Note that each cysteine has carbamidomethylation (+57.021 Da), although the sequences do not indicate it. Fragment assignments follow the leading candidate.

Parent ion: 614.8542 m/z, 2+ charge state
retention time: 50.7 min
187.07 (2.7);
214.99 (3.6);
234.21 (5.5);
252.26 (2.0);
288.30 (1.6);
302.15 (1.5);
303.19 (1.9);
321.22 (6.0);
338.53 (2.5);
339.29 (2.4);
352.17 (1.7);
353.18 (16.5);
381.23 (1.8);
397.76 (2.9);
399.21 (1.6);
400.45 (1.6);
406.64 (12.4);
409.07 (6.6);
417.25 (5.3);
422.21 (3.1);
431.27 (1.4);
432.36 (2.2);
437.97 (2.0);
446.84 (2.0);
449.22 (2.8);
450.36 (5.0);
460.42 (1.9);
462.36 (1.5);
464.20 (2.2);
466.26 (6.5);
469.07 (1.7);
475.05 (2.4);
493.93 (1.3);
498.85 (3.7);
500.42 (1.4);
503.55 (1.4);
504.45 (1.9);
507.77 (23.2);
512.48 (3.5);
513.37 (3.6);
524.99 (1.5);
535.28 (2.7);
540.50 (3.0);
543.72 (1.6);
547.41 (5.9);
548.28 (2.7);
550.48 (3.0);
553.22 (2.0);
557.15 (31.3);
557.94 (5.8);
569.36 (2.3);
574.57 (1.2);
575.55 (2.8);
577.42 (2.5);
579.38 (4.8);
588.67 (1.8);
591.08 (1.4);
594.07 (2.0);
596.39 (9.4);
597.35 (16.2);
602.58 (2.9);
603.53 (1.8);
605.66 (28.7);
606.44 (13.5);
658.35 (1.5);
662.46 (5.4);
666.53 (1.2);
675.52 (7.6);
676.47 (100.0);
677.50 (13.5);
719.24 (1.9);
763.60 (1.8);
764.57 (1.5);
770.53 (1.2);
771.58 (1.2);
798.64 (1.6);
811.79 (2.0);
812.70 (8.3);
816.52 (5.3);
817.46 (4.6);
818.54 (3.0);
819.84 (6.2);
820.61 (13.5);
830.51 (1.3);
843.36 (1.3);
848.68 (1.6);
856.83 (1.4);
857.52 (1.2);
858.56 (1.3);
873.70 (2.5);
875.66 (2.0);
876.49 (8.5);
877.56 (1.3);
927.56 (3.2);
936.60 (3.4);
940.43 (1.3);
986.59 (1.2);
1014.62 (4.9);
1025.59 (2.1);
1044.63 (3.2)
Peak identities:
353.18: y3
466.26: y4
579.38: y5
676.47: y6
812.70: y7
406.64: y7(2+)
927.56: y8
1014.62: y9
507.77: y9(2+)
557.15: y10(2+)
214.99: b2
417.25: b4
876.49: b8
1044.63: b10
449.22: y4-17
535.28: b5-18
187.07: a2
605.66: precursor-18(2+)
677.50: y6+i
877.56: b8+i
Sequence: DVSDK(+8.01)PLIPAR(+10.01)
Est. probability: 99%
Theoretical neutral mass: 1227.6942 Da
Precursor error: -0.3 ppm
Share of listed intensity explained: 54%
Protein's organism: Staphylococcus aureus
Neutral mass: 1227.694 Da

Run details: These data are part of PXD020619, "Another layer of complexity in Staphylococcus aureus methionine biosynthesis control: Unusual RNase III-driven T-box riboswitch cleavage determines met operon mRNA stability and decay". The sample was obtained from Staphylococcus aureus subsp. aureus str. Newman. Peptides were produced with trypsin as the protease. The method of fragmentation was CID. Fragment tolerance: 0.5 m/z.